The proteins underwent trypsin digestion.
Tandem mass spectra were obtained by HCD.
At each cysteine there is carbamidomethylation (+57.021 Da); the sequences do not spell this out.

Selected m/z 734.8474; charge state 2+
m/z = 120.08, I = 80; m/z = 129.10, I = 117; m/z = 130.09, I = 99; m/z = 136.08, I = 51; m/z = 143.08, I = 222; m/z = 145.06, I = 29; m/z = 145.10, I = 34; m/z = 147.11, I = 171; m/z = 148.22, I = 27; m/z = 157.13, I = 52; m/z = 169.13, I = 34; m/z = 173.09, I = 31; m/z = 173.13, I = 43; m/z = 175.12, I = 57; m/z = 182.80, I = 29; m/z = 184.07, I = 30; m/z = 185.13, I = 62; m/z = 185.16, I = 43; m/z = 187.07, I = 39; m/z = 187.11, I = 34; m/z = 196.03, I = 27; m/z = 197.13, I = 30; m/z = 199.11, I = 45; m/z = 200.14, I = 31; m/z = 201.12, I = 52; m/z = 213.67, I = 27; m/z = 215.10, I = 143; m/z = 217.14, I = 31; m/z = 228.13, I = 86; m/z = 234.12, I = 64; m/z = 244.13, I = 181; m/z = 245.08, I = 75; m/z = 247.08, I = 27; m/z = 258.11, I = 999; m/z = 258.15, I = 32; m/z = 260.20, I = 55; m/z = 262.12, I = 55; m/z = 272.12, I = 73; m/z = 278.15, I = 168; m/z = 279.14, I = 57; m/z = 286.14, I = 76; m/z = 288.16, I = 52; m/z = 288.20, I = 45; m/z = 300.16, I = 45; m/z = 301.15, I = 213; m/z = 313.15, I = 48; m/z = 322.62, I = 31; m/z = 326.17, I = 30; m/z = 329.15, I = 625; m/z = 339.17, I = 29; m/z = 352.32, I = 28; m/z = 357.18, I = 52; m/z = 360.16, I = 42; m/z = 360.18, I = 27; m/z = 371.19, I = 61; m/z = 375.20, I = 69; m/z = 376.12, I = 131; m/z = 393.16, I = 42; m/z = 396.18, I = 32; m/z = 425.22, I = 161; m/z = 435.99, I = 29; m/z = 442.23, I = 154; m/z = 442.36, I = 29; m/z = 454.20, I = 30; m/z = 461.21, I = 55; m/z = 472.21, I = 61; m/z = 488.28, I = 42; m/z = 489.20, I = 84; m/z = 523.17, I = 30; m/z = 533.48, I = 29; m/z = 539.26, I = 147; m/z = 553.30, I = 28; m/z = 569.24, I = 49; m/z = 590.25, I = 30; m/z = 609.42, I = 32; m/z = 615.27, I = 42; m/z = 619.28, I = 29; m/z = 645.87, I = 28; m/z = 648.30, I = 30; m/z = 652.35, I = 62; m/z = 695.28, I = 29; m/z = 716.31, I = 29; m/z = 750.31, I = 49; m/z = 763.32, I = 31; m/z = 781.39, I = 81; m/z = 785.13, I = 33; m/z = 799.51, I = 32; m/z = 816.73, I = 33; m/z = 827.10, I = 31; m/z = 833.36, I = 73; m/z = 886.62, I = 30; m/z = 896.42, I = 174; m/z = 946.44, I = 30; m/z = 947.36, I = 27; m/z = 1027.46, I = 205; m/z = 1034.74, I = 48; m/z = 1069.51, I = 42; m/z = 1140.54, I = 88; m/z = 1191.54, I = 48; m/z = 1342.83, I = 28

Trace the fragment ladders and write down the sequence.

The precursor is at m/z 734.8474, its charge is 2+, and its neutral mass is 1467.680 Da.

Here is the y series, read from the C-terminus and starting from water plus a proton (19.018):
y1 147.11: +128.09 = K
y2 278.15: +131.04 = M
y3 425.22: +147.07 = F
y4 539.26: +114.04 = N
y5 652.35: +113.09 = L/I
y6 781.39: +129.04 = E
y7 896.42: +115.03 = D
y8 1027.46: +131.04 = M
y9 1140.54: +113.08 = L/I
MH+ minus the last y ion: 328.15 = residues not identified by this step

b series from the N-terminal end, starting value H+ (1.007):
b ion 143.08: +142.07 = possibly A + A
b ion 258.11: +115.03 = D
b ion 329.15: +71.04 = A
b ion 442.23: +113.08 = L/I
b ion 1191.54: +749.31 = residues not identified by this step
The whole peptide (MH+ - H2O) lies 259.14 above the last b ion, matching possibly K + M

Reading, N- to C-terminus: [142.07]DALMDELNFMK (unresolved stretches are given as masses). Mass does not tell L from I, so L stands for either.

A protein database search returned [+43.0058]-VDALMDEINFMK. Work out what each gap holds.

142.07: [+43.0058]-V, 142.074 by calculation
The whole peptide comes to 1467.674 Da, against 1467.680 measured.

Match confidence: very high, 99%
Explained peaks:
mz,ion
147.11,y1
278.15,y2
425.22,y3
539.26,y4
652.35,y5
781.39,y6
896.42,y7
1027.46,y8
1140.54,y9
143.08,b1
258.11,b2
329.15,b3
442.23,b4
1191.54,b10
129.10,y1-H2O
130.09,y1-NH3
301.15,a3
157.13,AL-CO internal
185.13,AL internal
187.07,DA internal
200.14,IN-CO internal
228.13,IN internal
234.12,NF-CO internal
245.08,DE internal
247.08,MD internal
262.12,NF internal
300.16,DAL internal
339.17,EIN-H2O internal
357.18,EIN internal
360.16,LMD internal
375.20,INF internal
376.12,MDE internal
393.16,NFM internal
472.21,DEIN internal
489.20,LMDE internal
120.08,F immonium